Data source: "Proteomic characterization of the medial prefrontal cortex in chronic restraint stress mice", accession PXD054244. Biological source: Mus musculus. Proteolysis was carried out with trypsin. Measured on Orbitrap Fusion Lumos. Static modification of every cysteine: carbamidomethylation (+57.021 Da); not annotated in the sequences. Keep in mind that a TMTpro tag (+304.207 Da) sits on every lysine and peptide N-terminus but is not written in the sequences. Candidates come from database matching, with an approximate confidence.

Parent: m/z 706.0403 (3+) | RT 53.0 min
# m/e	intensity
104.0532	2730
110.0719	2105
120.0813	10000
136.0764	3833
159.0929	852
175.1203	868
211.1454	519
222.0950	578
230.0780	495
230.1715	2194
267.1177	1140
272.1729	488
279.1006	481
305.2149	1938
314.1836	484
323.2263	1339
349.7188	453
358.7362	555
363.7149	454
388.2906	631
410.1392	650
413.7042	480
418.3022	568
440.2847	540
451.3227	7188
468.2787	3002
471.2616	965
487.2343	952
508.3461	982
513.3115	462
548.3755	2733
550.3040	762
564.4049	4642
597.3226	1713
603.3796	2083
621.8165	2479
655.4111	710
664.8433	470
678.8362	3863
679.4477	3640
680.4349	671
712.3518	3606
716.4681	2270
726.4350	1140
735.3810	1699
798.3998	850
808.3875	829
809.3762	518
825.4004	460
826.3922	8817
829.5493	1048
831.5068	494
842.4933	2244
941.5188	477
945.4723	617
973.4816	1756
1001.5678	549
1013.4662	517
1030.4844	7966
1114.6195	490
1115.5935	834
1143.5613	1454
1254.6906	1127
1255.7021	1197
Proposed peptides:
* YEDNFGLMYDLK (very high, 99%)
Calculated monoisotopic mass: 2115.0844 Da | Precursor mass error: +6.9 ppm | Explained intensity: 56% | Cleavages seen: 9 of 11 | Protein match: Histidine--tRNA ligase, mitochondrial (Hars2, Q99KK9) | Residues: 107-118
Identified fragments: imm. M at 104.0532, imm. F at 120.0813, imm. Y at 136.0764, int. DN at 230.0780, int. YD at 279.1006, intact tag at 305.2149, int. MYD at 410.1392, a1 at 440.2847, y1 at 451.3227, b1 at 468.2787, y2 at 564.4049, b2 at 597.3226, b3 at 712.3518, a4 at 798.3998, b4-H2O at 808.3875, b4 at 826.3922, y4 at 842.4933, b6-NH3 at 1013.4662, b6 at 1030.4844, b7 at 1143.5613